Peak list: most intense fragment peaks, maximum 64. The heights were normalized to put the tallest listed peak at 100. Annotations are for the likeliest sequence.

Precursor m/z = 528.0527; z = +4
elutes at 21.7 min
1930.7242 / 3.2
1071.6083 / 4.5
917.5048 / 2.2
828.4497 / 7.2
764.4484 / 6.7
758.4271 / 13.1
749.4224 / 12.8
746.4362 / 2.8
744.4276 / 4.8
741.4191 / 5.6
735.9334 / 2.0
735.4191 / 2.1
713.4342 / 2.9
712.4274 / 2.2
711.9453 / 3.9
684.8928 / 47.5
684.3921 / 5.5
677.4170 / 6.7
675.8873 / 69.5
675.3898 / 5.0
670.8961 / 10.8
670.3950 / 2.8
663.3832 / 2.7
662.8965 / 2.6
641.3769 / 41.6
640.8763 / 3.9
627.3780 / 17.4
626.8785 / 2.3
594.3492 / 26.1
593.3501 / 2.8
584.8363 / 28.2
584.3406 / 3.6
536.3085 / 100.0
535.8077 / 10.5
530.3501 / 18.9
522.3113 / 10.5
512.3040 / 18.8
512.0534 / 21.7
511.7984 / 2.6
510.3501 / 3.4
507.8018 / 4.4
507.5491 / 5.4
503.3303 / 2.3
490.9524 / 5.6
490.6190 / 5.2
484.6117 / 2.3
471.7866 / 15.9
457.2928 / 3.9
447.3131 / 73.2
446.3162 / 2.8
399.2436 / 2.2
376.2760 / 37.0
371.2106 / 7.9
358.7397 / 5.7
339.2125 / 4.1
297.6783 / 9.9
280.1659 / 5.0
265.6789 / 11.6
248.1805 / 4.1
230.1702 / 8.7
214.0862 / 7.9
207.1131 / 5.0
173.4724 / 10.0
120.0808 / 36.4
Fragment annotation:
376.28 y1 +K(+229.16)
447.31 y2 +A
594.35 y3 +M(+15.99)
297.68 y3^2+
741.42 y4 +F
371.21 y4^2+
828.45 y5 +S
358.74 b2^2+ +(+229.16)-EK(+229.16)
471.79 b4^2+ +PE
1071.61 b5 +E
536.31 b5^2+
584.84 b6^2+ +P
641.38 b7^2+ +L
684.89 b8^2+ +S
758.43 b9^2+ +F
530.35 y3-64
265.68 y3-64^2+
677.42 y4-64
339.21 y4-64^2+
764.45 y5-64
675.89 b8-18^2+
749.42 b9-18^2+
512.05 parent-64^4+
120.08 imm F
230.17 tag ion
512.30 parent-64^4+ iso1
Possible identities:
- (+229.16)-EK(+229.16)PEEPLSFM(+15.99)AK(+229.16) | very high
PTMs: a TMT 6/10/11-plex tag on the N-terminus, a TMT 6/10/11-plex tag on K2, oxidation on M10 and a TMT 6/10/11-plex tag on K12
Elemental formula: C87[13C]12H160N17[15N]3O27S
Calculated mass: 2108.1796 Da
Mass error: +1.0 ppm
Share of listed intensity explained: 78%
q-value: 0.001
Protein's organism: Chlamydomonas reinhardtii

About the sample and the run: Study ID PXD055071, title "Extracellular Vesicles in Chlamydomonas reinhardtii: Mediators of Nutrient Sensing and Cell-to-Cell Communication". Sample from Chlamydomonas reinhardtii. Sample conditions: material: extracellular vesicles from culture medium. Digestion was done with trypsin. MS instrument: Orbitrap Fusion | fragmentation: HCD.